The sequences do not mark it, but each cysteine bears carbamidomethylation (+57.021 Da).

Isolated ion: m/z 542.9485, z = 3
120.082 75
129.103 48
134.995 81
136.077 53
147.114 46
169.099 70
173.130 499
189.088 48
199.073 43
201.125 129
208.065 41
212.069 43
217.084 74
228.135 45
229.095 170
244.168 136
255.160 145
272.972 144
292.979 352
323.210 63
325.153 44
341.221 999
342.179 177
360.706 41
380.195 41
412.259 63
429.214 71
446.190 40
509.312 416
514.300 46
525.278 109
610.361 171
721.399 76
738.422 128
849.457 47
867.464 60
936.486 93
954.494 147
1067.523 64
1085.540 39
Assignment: SINNLMSEQTPAPPK
Chance of being right: 99%
Mods: none
Formula: C69H115N19O24S
Calculated monoisotopic mass: 1625.8083 Da
Precursor error: +9.4 ppm
Share of listed intensity explained: 80%
Bond coverage: 12 of 14
Protein match: Hepatocyte nuclear factor 3-gamma (FOXA3, P55318)
Protein positions: 305-319
Organism: Homo sapiens
Measured neutral mass: 1625.824 Da
Order not fixed by the main ion series: S1-I2
Fragment matches: 341.22 y3+; 173.13 a2+; 509.31 y5+; 342.18 int. INN; 610.36 y6+; 229.10 int. NN; 954.49 y9+; 255.16 y5++; 244.17 y2+; 201.13 b2+; 738.42 y7+; 936.49 y9-H2O+; 721.40 y7-NH3+; 217.08 int. SE; 429.21 b4+; 169.10 int. PA; 1067.52 y10-H2O+; 412.26 y4+; 323.21 y3-H2O+; 867.46 y8+; 129.10 y1-H2O+; 189.09 int. SE-CO; 849.46 y8-H2O+; 147.11 y1+; 228.14 int. IN; 199.07 int. SE-H2O; 360.71 y7-H2O++; 446.19 int. SEQT; 1085.54 y10+

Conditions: The sample originates from Homo sapiens. The data were collected using HCD fragmentation.